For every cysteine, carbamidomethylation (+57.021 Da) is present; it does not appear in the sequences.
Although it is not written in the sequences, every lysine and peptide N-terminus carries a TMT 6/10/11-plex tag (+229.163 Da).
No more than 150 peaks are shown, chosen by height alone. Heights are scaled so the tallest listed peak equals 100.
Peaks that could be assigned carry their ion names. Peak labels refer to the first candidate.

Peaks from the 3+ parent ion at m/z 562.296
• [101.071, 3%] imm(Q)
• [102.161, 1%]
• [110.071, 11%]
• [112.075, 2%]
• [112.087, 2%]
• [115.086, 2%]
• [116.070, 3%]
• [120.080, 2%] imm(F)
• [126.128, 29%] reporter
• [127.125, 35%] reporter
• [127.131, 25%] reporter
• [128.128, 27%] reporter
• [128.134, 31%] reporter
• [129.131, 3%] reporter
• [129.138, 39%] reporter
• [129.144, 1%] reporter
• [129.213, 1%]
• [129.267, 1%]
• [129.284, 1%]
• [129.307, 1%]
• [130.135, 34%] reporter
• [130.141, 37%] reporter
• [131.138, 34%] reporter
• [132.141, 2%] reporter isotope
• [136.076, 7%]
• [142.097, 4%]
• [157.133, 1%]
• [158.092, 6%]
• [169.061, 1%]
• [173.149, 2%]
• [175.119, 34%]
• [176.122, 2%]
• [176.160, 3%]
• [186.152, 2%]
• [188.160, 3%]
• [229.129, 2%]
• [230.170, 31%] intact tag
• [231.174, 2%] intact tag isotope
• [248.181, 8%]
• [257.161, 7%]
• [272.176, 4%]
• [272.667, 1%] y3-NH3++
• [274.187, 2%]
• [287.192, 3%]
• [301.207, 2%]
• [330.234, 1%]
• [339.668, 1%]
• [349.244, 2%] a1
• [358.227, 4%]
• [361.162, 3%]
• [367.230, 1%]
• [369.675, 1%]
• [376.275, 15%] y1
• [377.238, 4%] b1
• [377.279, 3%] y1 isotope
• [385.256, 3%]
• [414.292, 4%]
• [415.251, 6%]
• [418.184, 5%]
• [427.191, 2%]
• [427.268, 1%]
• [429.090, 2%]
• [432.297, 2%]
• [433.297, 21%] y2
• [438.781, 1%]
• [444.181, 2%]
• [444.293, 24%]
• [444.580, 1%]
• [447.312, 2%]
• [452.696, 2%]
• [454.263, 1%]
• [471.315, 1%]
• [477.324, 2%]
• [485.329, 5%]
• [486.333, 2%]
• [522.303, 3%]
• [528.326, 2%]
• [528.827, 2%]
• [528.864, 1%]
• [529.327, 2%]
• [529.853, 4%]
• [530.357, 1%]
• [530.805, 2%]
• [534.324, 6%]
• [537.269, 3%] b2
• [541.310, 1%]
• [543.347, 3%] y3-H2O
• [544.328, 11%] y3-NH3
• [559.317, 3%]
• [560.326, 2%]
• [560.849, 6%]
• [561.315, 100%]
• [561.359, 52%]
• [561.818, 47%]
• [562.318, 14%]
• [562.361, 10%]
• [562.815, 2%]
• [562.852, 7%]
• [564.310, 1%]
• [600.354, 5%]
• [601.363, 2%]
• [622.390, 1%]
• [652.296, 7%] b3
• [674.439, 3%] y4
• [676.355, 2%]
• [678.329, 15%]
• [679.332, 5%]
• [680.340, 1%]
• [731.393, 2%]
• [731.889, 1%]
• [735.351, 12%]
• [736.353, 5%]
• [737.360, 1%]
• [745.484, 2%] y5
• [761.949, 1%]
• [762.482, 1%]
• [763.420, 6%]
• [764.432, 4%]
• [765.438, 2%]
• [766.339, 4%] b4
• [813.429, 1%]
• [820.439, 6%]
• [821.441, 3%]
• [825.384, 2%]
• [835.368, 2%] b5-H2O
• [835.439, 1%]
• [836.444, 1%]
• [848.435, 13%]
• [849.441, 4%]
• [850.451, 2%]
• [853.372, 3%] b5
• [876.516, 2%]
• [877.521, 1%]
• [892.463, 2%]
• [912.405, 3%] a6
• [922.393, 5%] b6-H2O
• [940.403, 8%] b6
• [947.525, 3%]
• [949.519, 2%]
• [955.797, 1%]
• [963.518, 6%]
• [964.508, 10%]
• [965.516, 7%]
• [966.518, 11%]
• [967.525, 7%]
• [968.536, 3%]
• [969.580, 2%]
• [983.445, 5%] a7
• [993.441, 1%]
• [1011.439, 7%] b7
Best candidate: FCDNSSAIQGK
Confidence: confident
Modifications: only the fixed ones | Elemental formula: C66[13C]8H119N17[15N]2O23S | Monoisotopic mass: 1683.8656 Da | Matched intensity: 42% | Bond coverage: 9 of 10 | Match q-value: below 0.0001 | Protein: Phosphoribosylformylglycinamidine synthase (Pfas, D4AB17) | Precursor neutral mass: 1683.866 Da | Residues whose order the peaks leave open: I8-Q9

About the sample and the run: Material from Rattus norvegicus was analysed. The sample: strain: INS-1E; material: cell lysate; medium: Krebs-Ringer bicarbonate HEPES buffer; multiplexed conditions: high glucose 16.7 mM and low glucose 2.5 mM at 5, 30 and 60 min. The peptides come from proteins digested with trypsin. MS used: LTQ Orbitrap Elite.